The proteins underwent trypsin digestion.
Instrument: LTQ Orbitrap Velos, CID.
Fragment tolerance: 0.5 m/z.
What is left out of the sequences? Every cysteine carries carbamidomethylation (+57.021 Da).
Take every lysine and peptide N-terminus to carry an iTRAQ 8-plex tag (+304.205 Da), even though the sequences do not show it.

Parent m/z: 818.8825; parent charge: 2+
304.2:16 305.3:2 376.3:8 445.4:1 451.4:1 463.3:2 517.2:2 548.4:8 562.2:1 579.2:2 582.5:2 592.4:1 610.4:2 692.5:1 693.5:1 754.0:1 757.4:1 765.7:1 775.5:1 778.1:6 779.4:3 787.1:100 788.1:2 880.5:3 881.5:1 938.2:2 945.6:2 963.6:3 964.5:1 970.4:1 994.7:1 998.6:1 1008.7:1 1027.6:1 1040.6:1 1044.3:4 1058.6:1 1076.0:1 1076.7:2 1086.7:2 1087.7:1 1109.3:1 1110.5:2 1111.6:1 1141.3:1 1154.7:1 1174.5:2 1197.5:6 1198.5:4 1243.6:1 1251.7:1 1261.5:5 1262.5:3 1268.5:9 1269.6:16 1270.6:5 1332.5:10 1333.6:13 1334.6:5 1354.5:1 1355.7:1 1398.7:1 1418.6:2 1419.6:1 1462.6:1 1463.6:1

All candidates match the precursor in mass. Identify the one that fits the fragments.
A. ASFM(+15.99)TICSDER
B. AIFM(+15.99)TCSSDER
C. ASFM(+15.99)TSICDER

Candidate C.

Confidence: 99%
Assigned peaks:
304.2 → y2
376.3 → b1
779.4 → y6
880.5 → y7
881.5 → y7 13C
1261.5 → y10
1262.5 → y10 13C
1333.6 → b9
1334.6 → b9 13C